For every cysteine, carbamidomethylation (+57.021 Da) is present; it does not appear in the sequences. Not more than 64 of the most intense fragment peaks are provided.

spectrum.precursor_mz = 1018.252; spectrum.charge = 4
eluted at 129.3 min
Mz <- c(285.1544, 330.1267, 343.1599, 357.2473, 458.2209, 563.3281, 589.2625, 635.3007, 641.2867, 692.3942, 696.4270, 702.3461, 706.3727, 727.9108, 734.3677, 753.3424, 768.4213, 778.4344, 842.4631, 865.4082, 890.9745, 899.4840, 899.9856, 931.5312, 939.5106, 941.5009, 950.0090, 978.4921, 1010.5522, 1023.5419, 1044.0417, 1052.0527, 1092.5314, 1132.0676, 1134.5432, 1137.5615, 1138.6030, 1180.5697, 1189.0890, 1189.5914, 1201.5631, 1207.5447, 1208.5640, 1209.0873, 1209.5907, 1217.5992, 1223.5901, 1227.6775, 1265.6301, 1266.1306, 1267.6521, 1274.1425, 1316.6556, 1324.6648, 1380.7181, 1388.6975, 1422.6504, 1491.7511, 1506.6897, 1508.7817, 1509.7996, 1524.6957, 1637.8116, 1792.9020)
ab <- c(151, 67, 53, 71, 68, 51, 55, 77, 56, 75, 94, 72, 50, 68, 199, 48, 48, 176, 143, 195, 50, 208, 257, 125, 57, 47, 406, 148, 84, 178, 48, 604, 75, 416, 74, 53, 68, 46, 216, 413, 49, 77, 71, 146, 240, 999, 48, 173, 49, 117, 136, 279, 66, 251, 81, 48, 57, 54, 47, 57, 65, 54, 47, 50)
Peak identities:
563.3281  y5
931.5312  y9
1227.6775  y12 +PQA
692.3942  y13^2 +R
727.9108  y14^2 +A
778.4344  y15^2 +T
842.4631  y16^2 +Q
899.4840  y17^2 +N
950.0090  y18^2 +T
1023.5419  y19^2 +F
1052.0527  y20^2 +G
1132.0676  y21^2 +C
1189.0890  y22^2 +N
1217.5992  y23^2 +G
1274.1425  y24^2 +L
1324.6648  y25^2 +T
1388.6975  y26^2 +Q
635.3007  b5
734.3677  b6 +V
865.4082  b7 +M
978.4921  b8 +L
1092.5314  b9 +N
1422.6504  b12 +DSQ
890.9745  y17-NH3^2
941.5009  y18-NH3^2
1180.5697  y22-NH3^2
1209.0873  y23-NH3^2
1265.6301  y24-NH3^2
753.3424  b13-H2O^2
706.3727  a6
285.1544  int(LGN)
330.1267  int(DDV)
343.1599  int(LND)
458.2209  int(KDDV)
899.9856  y17^2 13C
1189.5914  y22^2 13C
1209.5907  y23-NH3^2 13C
1266.1306  y24-NH3^2 13C
Rank 1: LYKDDVMLNDSQTLGNCGFTNQTARPQAPATVGLAFR - almost certain, 99%
Formula: C175H277N51O57S2
Cleavages seen: 22 of 36
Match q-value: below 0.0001
Neutral mass: 4068.979 Da

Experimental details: The analysed material came from Sparus aurata. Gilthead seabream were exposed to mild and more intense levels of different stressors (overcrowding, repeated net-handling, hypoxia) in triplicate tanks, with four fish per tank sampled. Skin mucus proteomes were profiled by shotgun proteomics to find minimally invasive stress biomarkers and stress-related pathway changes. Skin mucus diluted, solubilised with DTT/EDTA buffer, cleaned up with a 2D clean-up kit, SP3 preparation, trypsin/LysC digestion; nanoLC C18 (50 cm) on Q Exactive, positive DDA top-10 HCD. Sample details: material: skin mucus; treatment: hypoxia. Digestion: trypsin. The peptides were measured on Q Exactive.